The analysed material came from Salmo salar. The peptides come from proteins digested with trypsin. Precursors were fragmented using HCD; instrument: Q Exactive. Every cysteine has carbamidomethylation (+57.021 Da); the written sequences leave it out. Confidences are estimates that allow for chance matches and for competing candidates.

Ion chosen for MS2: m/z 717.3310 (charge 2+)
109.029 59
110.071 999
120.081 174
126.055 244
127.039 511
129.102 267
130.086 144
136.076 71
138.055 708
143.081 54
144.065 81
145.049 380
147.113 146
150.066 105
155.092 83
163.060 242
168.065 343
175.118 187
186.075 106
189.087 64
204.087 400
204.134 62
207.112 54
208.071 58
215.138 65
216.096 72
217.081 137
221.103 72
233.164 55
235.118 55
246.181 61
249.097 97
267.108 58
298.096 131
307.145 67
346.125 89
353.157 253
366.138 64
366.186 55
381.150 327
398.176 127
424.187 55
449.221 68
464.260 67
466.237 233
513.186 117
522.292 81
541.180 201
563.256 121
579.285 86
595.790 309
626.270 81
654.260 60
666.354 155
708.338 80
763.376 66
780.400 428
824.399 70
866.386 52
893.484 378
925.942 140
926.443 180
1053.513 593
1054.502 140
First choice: GGEHCINTVGSFR (0.99)
Monoisotopic mass: 1432.6517 Da; Mass error: -3.0 ppm; Explained intensity: 43%; Residues whose order the peaks leave open: G1-E3, T8-V9, G10-F12
Peak labels:
| m/z | ion |
|---|---|
| 110.071 | H immonium |
| 1053.513 | y9 |
| 780.400 | y7 |
| 893.484 | y8 |
| 381.150 | b4 |
| 595.790 | y10++ |
| 353.157 | a4 |
| 466.237 | y4 |
| 541.180 | b5 |
| 175.118 | y1 |
| 120.081 | F immonium |
| 666.354 | y6 |
| 513.186 | a5 |
| 626.270 | a6 |
| 708.338 | parent-H2O++ |
| 216.096 | a3 |
| 449.221 | y4-NH3 |
| 763.376 | y7-NH3 |
| 654.260 | b6 |